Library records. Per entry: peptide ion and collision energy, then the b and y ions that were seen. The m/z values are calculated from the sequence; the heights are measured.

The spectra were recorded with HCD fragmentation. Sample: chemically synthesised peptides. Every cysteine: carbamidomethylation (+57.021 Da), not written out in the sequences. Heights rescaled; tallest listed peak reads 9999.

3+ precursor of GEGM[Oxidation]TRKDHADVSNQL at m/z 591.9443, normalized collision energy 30
132.102(3000) [y_1]
187.071(1200) [b_2]
260.160(500) [y_2]
514.733(800) [b_9(2+)]
550.251(1200) [b_10(2+)]
607.765(3701) [b_11(2+)]
657.299(6298) [b_12(2+)]
700.815(6000) [b_13(2+)]
757.836(9999) [b_14(2+)]
821.866(6098) [b_15(2+)]
891.399(400) [b_8]

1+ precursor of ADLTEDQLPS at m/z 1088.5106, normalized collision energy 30
187.071(600) [b_2]
203.103(6601) [y_2]
300.155(5000) [b_3]
316.187(1200) [y_3]
401.203(5898) [b_4]
530.246(4799) [b_5]
559.272(800) [y_5]
645.273(5497) [b_6]
773.331(9999) [b_7]
886.415(7402) [b_8]

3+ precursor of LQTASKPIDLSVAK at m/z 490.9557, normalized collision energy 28
147.113(500) [y_1]
218.150(700) [y_2]
242.150(2800) [b_2]
317.218(200) [y_3]
343.198(300) [b_3]
404.250(400) [y_4]
421.753(800) [y_8(2+)]
485.800(400) [y_9(2+)]
517.334(800) [y_5]
529.316(700) [y_10(2+)]
564.835(1300) [y_11(2+)]
615.359(9999) [y_12(2+)]
632.361(700) [y_6]
679.388(1100) [y_13(2+)]
745.445(300) [y_7]
842.498(4399) [y_8]
970.593(200) [y_9]
1057.625(400) [y_10]

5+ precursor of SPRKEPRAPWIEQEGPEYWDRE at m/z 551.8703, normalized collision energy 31
148.060(1500) [y_1]
299.669(200) [b_5(2+)]
303.138(700) [y_4(2+)]
304.162(2199) [y_2]
341.193(100) [b_3]
384.669(1000) [y_5(2+)]
402.556(1700) [b_10(3+)]
419.188(5400) [y_3]
426.246(200) [b_7(2+)]
440.251(800) [b_11(3+)]
461.764(200) [b_8(2+)]
469.288(100) [b_4]
483.265(2099) [b_12(3+)]
497.717(1899) [y_7(2+)]
510.291(300) [b_9(2+)]
525.951(1800) [b_13(3+)]
568.965(1000) [b_14(3+)]
587.973(1600) [b_15(3+)]
598.331(1000) [b_5]
603.331(8798) [b_10(2+)]
605.268(9999) [y_4]
620.323(200) [b_16(3+)]
659.873(6601) [b_11(2+)]
663.338(300) [b_17(3+)]
724.394(6000) [b_12(2+)]
768.331(5600) [y_5]
788.423(2300) [b_13(2+)]
852.944(1500) [b_14(2+)]
881.455(3601) [b_15(2+)]
897.374(1300) [y_6]
994.503(1000) [b_17(2+)]
1051.448(600) [y_8]
1180.491(200) [y_9]

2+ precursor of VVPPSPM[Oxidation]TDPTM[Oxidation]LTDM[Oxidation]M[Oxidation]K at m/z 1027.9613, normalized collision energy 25
788.324(100) [y_13(2+)]
928.893(9999) [y_16(2+)]
1115.478(200) [y_9]
1575.641(100) [y_13]

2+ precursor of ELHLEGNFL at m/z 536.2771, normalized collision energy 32
132.102(6498) [y_1]
243.134(500) [b_2]
279.170(3300) [y_2]
380.193(7001) [b_3]
470.730(200) [b_8(2+)]
493.277(3200) [b_4]
579.277(200) [y_5]
622.320(3899) [b_5]
679.341(2400) [b_6]
793.384(9999) [b_7]
940.452(3000) [b_8]

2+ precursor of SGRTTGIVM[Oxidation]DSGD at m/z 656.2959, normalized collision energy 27
134.045(700) [y_1]
145.061(600) [b_2]
191.066(1800) [y_2]
278.098(1800) [y_3]
301.162(500) [b_3]
386.719(800) [b_8(2+)]
393.125(1899) [y_4]
402.210(600) [b_4]
460.237(1800) [b_9(2+)]
503.257(1200) [b_5]
517.750(2900) [b_10(2+)]
540.161(3999) [y_5]
560.279(600) [b_6]
561.266(3501) [b_11(2+)]
589.777(1000) [b_12(2+)]
639.229(2800) [y_6]
673.363(8500) [b_7]
772.431(9999) [b_8]
809.335(300) [y_8]
910.382(200) [y_9]
919.467(4399) [b_9]
1011.430(100) [y_10]
1034.494(2199) [b_10]
1121.526(600) [b_11]

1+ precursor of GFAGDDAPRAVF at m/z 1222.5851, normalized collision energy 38
166.086(100) [y_1]
205.097(1300) [b_2]
276.134(1000) [b_3]
333.156(200) [b_4]
448.183(400) [b_5]
492.293(600) [y_4]
563.210(200) [b_6]
589.346(3000) [y_5]
634.247(400) [b_7]
660.383(9999) [y_6]
775.410(2700) [y_7]
887.401(800) [b_9]
958.438(300) [b_10]
1018.495(100) [y_10]
1057.506(200) [b_11]

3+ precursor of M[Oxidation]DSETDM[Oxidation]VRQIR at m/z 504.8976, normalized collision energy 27
175.119(500) [y_1]
263.070(2900) [b_2]
286.685(200) [y_4(2+)]
336.219(400) [y_5(2+)]
350.102(500) [b_3]
409.737(1400) [y_6(2+)]
416.262(100) [y_3]
467.250(2400) [y_7(2+)]
517.774(6000) [y_8(2+)]
582.296(4499) [y_9(2+)]
625.812(9999) [y_10(2+)]
683.325(5898) [y_11(2+)]

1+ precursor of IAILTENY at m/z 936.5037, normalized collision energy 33
182.081(700) [y_1]
185.128(6000) [b_2]
296.124(3401) [y_2]
298.213(9999) [b_3]
411.297(1200) [b_4]
425.167(500) [y_3]
512.344(700) [b_5]
526.214(600) [y_4]
639.298(400) [y_5]
641.387(400) [b_6]
752.383(100) [y_6]
755.430(300) [b_7]

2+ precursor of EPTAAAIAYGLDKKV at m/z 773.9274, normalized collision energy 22
374.276(6664) [y_3]
709.406(6664) [y_14(2+)]
715.388(9999) [b_14(2+)]
822.472(3332) [y_7]
893.509(6664) [y_8]
1077.630(3332) [y_10]

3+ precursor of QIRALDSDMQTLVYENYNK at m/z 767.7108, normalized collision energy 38
147.113(1000) [y_1]
235.148(700) [b_4(2+)]
242.150(200) [b_2]
261.156(1899) [y_2]
398.251(500) [b_3]
424.219(1000) [y_3]
450.233(400) [b_8(2+)]
469.288(200) [b_4]
515.753(200) [b_9(2+)]
538.262(1500) [y_4]
579.782(200) [b_10(2+)]
582.372(500) [b_5]
667.305(1000) [y_5]
697.399(2600) [b_6]
784.431(400) [b_7]
830.368(2600) [y_6]
882.435(1600) [b_15(2+)]
899.458(9999) [b_8]
929.436(1500) [y_7]
1030.499(2199) [b_9]
1042.520(500) [y_8]
1143.568(500) [y_9]
1158.557(600) [b_10]

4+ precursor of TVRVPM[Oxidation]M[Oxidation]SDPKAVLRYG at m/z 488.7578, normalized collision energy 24
201.123(600) [b_2]
350.694(400) [b_6(2+)]
357.224(400) [b_3]
403.748(300) [y_7(2+)]
424.212(400) [b_7(2+)]
452.274(9999) [y_8(2+)]
456.293(1200) [b_4]
467.728(200) [b_8(2+)]
499.579(200) [y_13(3+)]
508.288(300) [y_4]
525.241(1999) [b_9(2+)]
553.304(200) [y_10(2+)]
584.636(1899) [y_15(3+)]
607.356(200) [y_5]
617.659(600) [y_16(3+)]
626.821(300) [y_11(2+)]
678.393(1000) [y_6]
700.381(300) [b_6]

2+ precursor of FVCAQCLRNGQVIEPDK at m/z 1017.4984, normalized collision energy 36
147.113(2400) [y_1]
247.144(1000) [b_2]
262.140(2900) [y_2]
359.193(9999) [y_3]
407.175(1400) [b_3]
488.235(1100) [y_4]
601.319(400) [y_5]
667.808(400) [b_11(2+)]
1035.486(400) [b_8]
1334.609(900) [b_11]
1433.678(400) [b_12]
1675.804(1100) [b_14]